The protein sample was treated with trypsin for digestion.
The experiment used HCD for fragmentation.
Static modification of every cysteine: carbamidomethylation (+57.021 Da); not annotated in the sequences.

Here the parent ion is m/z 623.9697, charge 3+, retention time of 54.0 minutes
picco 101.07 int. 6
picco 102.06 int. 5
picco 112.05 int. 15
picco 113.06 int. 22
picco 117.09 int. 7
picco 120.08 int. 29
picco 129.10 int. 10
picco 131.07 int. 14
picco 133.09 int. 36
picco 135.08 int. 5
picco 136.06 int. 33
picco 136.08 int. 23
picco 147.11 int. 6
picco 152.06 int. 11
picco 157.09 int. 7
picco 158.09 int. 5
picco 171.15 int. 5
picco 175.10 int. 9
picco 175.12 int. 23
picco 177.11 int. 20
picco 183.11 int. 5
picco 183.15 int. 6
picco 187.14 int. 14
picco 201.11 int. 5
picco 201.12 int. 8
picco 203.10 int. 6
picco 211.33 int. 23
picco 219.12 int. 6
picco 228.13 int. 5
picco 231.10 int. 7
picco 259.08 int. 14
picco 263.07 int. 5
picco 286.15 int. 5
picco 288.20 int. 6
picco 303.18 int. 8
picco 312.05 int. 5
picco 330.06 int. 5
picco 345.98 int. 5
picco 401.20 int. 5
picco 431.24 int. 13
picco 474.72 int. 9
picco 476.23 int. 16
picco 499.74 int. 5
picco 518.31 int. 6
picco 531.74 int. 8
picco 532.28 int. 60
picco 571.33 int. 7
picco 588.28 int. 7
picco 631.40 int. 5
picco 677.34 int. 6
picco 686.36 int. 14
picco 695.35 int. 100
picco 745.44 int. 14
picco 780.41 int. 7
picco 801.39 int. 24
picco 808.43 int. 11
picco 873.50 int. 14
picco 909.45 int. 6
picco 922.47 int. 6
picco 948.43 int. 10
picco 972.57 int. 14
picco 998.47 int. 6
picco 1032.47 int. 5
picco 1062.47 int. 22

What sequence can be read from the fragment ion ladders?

For precursor m/z 623.9697 and charge 3+: neutral mass 1868.887 Da.

With water plus a proton (19.018) as the starting point, the y ladder from the C-terminus reads:
y1 175.12: +156.10 = R
y2 303.18: +128.06 = Q
y3 431.24: +128.06 = Q
y4 532.28: +101.04 = T
y5 695.35: +163.07 = Y
y6 808.43: +113.08 = L/I
y7 922.47: +114.04 = N
Subtract the last y ion from the whole peptide (MH+): 947.42 = a gap, not read here

b ions: N-terminus first, starting mass one proton (1.007):
b 476.23: +475.22 = a gap, not read here
b 686.36: +210.13 = a gap consistent with L/I + P
b 801.39: +115.03 = D
b 948.43: +147.04 = M(+15.99)
b 1062.47: +114.04 = N

Combined: [gap 475.22][gap 210.13]DM[Oxidation]NLYTQQR. These steps give only the mass of each gap. L stands for leucine or isoleucine, which have the same mass.

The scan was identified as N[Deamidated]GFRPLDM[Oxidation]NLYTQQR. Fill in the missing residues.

475.22 = N[Deamidated]GFR (calculated 475.218)
210.13 = PL (calculated 210.137)
The whole peptide comes to 1868.884 Da, against 1868.887 measured.

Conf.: 0.95
What each peak is:
m/z 175.12: y1
m/z 303.18: y2
m/z 431.24: y3
m/z 532.28: y4
m/z 695.35: y5
m/z 808.43: y6
m/z 922.47: y7
m/z 476.23: b4
m/z 686.36: b6
m/z 801.39: b7
m/z 401.20: b7(2+)
m/z 948.43: b8
m/z 474.72: b8(2+)
m/z 1062.47: b9
m/z 531.74: b9(2+)
m/z 588.28: b10(2+)
m/z 158.09: y1-17
m/z 286.15: y2-17
m/z 677.34: y5-18
m/z 998.47: b9-64
m/z 228.13: int. NL
m/z 263.07: int. DM[Oxidation]
m/z 101.07: imm. Q
m/z 120.08: imm. F
m/z 136.08: imm. Y